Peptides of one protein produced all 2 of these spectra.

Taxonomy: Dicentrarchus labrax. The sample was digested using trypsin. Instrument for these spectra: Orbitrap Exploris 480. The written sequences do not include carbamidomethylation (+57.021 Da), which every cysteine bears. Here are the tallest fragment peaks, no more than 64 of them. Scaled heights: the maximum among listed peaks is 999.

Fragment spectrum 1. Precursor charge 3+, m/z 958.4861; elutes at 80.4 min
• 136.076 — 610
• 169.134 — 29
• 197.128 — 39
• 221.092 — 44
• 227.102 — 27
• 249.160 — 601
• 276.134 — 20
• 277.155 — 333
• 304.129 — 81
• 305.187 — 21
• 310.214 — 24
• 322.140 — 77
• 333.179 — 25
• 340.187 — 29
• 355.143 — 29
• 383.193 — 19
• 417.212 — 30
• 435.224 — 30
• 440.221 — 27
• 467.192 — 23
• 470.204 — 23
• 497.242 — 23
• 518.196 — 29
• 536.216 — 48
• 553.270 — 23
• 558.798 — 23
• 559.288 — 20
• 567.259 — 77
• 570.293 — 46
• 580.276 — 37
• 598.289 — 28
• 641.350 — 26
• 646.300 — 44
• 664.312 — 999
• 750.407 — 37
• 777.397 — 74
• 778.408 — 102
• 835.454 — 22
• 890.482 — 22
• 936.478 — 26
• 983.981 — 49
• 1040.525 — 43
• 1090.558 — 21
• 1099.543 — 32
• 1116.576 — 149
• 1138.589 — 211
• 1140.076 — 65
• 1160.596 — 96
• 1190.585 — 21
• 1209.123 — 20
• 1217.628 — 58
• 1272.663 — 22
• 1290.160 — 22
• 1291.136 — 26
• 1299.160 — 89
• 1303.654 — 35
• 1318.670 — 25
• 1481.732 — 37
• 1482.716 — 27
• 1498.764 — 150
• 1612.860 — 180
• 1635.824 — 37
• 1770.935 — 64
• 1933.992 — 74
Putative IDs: {"YLYGTPVITTEHPEGVPEIIPPCYK": 0.99}
Labelled peaks: 664.312 = y5; 136.076 = immonium Y; 249.160 = a2; 277.155 = b2; 1138.589 = y20^2; 1498.764 = y13; 1116.576 = y9; 1299.160 = y23^2; 304.129 = internal YGT-18; 322.140 = internal YGT; 567.259 = y4; 777.397 = y6; 1217.628 = y22^2; 983.981 = y17^2; 570.293 = a5; 221.092 = internal YG; 1040.525 = y18^2; 197.128 = internal PV; 580.276 = b5-18; 1635.824 = y14; 1481.732 = y13-17; 1099.543 = y9-17; 435.224 = internal LYGT; 340.187 = internal PEI; 355.143 = internal PPC; 169.134 = internal PV-28; 598.289 = b5; 440.221 = b3; 227.102 = internal PE; 641.350 = internal PVITTE; 310.214 = internal PVI; 558.798 = y9^2; 470.204 = y3; 497.242 = b4; 890.482 = y7; 1290.160 = y23-18^2; 1272.663 = y11; 1209.123 = y22-17^2; 383.193 = internal PEGV

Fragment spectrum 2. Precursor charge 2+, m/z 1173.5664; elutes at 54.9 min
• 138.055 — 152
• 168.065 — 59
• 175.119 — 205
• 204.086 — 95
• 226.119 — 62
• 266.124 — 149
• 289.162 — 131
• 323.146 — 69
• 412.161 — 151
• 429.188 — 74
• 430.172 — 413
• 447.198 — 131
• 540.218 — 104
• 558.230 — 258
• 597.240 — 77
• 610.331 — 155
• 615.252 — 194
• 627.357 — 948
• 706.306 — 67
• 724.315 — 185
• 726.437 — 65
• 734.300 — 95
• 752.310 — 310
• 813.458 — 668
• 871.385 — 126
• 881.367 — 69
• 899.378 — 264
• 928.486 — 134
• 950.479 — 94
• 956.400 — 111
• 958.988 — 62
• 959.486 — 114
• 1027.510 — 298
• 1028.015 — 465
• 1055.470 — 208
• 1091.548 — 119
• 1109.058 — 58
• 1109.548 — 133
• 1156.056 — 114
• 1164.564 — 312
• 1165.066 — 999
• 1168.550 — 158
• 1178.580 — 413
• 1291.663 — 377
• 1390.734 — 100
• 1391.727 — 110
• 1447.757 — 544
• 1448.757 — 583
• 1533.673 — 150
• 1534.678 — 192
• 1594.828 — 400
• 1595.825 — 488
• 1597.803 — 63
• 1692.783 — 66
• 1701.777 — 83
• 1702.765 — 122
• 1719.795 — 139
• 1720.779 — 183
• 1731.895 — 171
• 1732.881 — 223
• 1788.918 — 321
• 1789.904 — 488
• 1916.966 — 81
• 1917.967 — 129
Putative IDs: {"EYHQGHFGVISYDSVPQINR": 0.99}
Labelled peaks: 627.357 = y5; 813.458 = y7; 1448.757 = y13 isotope; 1447.757 = y13; 1595.825 = y14 isotope; 1028.015 = y18^2 isotope; 1178.580 = y10; 430.172 = b3; 1594.828 = y14; 1291.663 = y11; 1788.918 = y16; 1164.564 = p-18^2; 752.310 = b6; 1027.510 = y18^2; 899.378 = b7; 558.230 = b4; 1055.470 = b9; 175.119 = y1; 615.252 = b5; 1534.678 = b13 isotope; 724.315 = a6; 1731.895 = y15; 1168.550 = b10; 610.331 = y5-17; 412.161 = b3-18; 1533.673 = b13; 266.124 = internal HQ; 928.486 = y8; 289.162 = y2; 1917.967 = y17 isotope; 871.385 = a7; 1091.548 = y9; 959.486 = y17^2 isotope; 956.400 = b8; 1391.727 = y12 isotope; 540.218 = b4-18; 1390.734 = y12; 734.300 = b6-18; 950.479 = y17-17^2; 1701.777 = b15-18; 1916.966 = y17; 597.240 = b5-18; 429.188 = internal YHQ; 881.367 = b7-18; 323.146 = internal HQG; 958.988 = y17^2; 226.119 = internal PQ

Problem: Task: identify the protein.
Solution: Alpha-2-macroglobulin (LOC127362165, A0A8P4G730).

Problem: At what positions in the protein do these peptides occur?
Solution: YLYGTPVITTEHPEGVPEIIPPCYK (272-296), EYHQGHFGVISYDSVPQINR (701-720).

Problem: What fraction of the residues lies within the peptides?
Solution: 45 of 1460 residues, which is 3%.